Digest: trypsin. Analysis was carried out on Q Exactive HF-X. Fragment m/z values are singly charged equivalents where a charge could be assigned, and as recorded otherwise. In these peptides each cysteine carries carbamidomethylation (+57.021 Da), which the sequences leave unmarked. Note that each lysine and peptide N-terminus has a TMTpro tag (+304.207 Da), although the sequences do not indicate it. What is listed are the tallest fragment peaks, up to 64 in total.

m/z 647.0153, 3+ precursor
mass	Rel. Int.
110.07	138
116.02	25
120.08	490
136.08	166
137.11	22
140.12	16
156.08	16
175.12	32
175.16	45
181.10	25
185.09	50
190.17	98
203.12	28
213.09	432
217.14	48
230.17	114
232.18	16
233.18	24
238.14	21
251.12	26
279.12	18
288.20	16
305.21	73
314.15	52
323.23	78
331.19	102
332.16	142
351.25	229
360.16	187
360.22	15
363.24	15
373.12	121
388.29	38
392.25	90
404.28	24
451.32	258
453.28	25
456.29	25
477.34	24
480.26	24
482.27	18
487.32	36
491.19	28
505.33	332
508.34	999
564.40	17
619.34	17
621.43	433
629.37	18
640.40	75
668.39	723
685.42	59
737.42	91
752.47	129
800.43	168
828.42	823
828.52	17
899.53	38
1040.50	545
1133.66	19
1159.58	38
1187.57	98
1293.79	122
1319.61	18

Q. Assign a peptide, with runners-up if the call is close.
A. SLYCPDFMIGK (prob. 99%)

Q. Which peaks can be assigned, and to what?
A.
120.08 immonium F
136.08 immonium Y
185.09 internal PD-CO
213.09 internal PD
251.12 internal FM-CO
279.12 internal FM
305.21 whole tag
360.16 internal PDF
373.12 internal CPD
392.25 b1
451.32 y1
477.34 a2
487.32 b2-H2O
491.19 internal PDFM
505.33 b2
508.34 y2
621.43 y3
640.40 a3
668.39 b3
752.47 y4
800.43 a4
828.42 b4
899.53 y5
1040.50 b6
1159.58 a7
1187.57 b7

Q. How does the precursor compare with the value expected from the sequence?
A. The calculated value is m/z 647.0153, and the resulting error is 0.0 ppm.

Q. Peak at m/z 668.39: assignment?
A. The peak at m/z 668.39 is assigned to b3, which represents the first 3 residues (SLY), charge 1+.